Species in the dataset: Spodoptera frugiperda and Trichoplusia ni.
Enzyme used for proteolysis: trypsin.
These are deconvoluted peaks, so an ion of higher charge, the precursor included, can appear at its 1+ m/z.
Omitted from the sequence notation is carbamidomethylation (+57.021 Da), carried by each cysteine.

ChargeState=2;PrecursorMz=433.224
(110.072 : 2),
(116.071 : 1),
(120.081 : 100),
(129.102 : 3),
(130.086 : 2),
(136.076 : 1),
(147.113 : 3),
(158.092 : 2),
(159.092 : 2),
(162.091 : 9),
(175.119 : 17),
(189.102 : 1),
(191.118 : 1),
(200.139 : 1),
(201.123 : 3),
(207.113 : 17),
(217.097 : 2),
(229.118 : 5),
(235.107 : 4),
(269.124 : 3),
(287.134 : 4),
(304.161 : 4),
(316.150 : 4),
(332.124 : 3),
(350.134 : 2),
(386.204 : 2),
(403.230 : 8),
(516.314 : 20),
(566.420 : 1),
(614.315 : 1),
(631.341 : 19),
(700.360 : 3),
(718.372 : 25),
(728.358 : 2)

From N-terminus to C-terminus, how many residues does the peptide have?
Residue count: 7.

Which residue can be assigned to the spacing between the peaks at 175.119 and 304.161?
Here the gap is 129.042, a match for glutamate (E) with its residue mass of 129.043.

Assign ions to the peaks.
y1+ 175.119; y2+ 304.161; y3+ 403.230; y4+ 516.314; y5+ 631.341; y6+ 718.372; b2+ 235.107; b3+ 350.134; y1-NH3+ 158.092; y2-NH3+ 287.134; y3-NH3+ 386.204; y5-NH3+ 614.315; y6-H2O+ 700.360; b2-H2O+ 217.097; b3-H2O+ 332.124; a2+ 207.113; internal-DL-CO 201.123; internal-DL 229.118; internal-SDL 316.150; immonium F 120.081

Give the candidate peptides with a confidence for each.
FSDLVER
Confidence: confident

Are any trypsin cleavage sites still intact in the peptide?
Count: 0.

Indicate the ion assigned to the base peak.
At m/z 120.081: immonium F, corresponding to the immonium ion of phenylalanine.

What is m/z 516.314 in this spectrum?
Ion: y4+. m/z: 516.314. Corresponds to the last 4 residues (LVER), charge 1+.